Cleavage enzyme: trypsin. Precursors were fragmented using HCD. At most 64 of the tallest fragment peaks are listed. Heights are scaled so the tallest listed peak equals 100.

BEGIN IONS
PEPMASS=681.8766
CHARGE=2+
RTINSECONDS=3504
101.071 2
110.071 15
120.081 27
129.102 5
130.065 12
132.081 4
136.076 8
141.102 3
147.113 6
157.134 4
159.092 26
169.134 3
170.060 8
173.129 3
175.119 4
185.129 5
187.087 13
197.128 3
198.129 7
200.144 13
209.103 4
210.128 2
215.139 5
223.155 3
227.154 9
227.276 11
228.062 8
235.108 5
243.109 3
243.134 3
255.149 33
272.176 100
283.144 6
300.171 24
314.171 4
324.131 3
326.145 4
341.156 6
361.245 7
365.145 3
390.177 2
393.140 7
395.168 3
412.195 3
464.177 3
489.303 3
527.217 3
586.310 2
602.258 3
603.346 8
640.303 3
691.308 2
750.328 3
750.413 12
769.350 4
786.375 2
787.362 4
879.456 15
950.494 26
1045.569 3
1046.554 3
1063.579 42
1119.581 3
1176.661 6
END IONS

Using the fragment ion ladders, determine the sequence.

Neutral mass 1361.739 Da (precursor m/z 681.8766, 2+).

y series, C-terminal residue first, counted from water plus a proton (19.018):
y1 147.113: +128.095 = K
y3 361.245: +214.132 = a gap that could be L/I + T
y4 489.303: +128.058 = Q
y5 603.346: +114.043 = N
y6 750.413: +147.067 = F
y7 879.456: +129.043 = E
y8 950.494: +71.038 = A
y9 1063.579: +113.085 = L/I
y10 1176.661: +113.082 = L/I
Mass difference, last y ion to MH+: 186.08 = W

What the steps support is WLLAEFNQ{214.132}K; they leave the rest open. L stands for leucine or isoleucine, which have the same mass.

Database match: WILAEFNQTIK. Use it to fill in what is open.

214.132: TI, 214.132 by calculation
Peptide mass: 1361.734 Da (calculated).

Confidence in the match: 99%
Peak labels: 101.071 (Q immonium) | 120.081 (F immonium) | 129.102 (y1-H2O+) | 147.113 (y1+) | 157.134 (LA-CO internal) | 159.092 (W immonium) | 185.129 (LA internal) | 197.128 (TI-H2O internal) | 215.139 (TI internal) | 243.109 (NQ internal) | 272.176 (a2+) | 300.171 (b2+) | 314.171 (LAE internal) | 361.245 (y3+) | 390.177 (FNQ internal) | 489.303 (y4+) | 603.346 (y5+) | 750.413 (y6+) | 879.456 (y7+) | 950.494 (y8+) | 1045.569 (y9-H2O+) | 1046.554 (y9-NH3+) | 1063.579 (y9+) | 1176.661 (y10+)